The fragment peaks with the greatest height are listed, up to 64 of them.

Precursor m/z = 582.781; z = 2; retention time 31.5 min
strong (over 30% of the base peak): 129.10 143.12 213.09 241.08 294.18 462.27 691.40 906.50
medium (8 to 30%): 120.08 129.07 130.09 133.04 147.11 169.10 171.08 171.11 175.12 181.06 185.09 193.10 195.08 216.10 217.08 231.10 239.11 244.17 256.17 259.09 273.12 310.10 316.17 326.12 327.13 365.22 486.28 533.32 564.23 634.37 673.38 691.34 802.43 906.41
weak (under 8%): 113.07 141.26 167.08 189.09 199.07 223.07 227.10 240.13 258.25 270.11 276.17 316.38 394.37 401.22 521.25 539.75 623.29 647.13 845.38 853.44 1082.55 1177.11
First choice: [Acetyl]-SESQGTAPAFK
Confidence: secure
Modified residues: acetylation on the N-terminus | Intensity explained: 40% | Bonds covered: 6 of 10 | Species: Homo sapiens | Neutral mass: 1163.547 Da | Order not fixed by the main ion series: S1-E2, S3-T6
Explained peaks:
120.08 → imm(F)
129.10 → y1-H2O
130.09 → y1-NH3
147.11 → y1
231.10 → a2
240.13 → APA internal
241.08 → b2-H2O
259.09 → b2
273.12 → SQG internal
276.17 → y2-H2O
294.18 → y2
316.17 → PAF internal
365.22 → y3
401.22 → y8-H2O 2+
462.27 → y4
533.32 → y5

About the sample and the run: The biological material was derived from Homo sapiens. The proteins had been digested by trypsin. Fragmentation method: HCD.